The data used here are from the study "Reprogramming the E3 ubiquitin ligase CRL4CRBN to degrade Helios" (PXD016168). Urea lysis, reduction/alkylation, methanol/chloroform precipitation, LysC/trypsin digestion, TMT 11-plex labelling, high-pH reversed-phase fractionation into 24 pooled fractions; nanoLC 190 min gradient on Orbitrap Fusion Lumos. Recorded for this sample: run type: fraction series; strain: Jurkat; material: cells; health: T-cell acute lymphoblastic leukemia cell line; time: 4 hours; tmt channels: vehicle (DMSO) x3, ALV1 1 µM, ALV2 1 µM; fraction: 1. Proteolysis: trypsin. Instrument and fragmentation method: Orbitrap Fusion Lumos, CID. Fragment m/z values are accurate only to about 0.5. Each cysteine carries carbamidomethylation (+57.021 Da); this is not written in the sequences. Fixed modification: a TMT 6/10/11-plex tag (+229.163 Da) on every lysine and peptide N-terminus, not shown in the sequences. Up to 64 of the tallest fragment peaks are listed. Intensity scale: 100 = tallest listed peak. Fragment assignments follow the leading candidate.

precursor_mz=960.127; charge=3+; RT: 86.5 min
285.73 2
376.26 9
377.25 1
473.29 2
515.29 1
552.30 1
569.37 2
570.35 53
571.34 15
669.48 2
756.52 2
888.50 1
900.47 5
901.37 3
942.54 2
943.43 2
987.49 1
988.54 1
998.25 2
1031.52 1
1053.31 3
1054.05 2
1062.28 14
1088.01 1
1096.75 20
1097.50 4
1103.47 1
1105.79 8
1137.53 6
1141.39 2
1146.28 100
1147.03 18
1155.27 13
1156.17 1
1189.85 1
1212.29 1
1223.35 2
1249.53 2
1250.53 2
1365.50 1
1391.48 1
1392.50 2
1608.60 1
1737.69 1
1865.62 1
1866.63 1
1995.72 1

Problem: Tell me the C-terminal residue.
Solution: Residue: lysine (K).

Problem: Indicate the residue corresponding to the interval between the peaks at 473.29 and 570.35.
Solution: The two peaks differ by 97.06; this matches proline (P), residue mass 97.05.

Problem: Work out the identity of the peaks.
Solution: {"376.26": "y1", "377.25": "y1 iso1", "473.29": "y2", "515.29": "b3", "570.35": "y3", "571.34": "y3 iso1", "756.52": "y5", "900.47": "b7", "901.37": "b7 iso1", "987.49": "b8", "988.54": "b8 iso1", "998.25": "b16++", "1062.28": "b17++", "1096.75": "y17++", "1105.79": "b18++", "1146.28": "b19-H2O++", "1155.27": "b19++"}

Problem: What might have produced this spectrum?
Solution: DVADGNVSDFDNEEEEQSVPPK (confidence 99%)

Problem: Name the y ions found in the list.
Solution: y1, y2, y3, y5 and y17.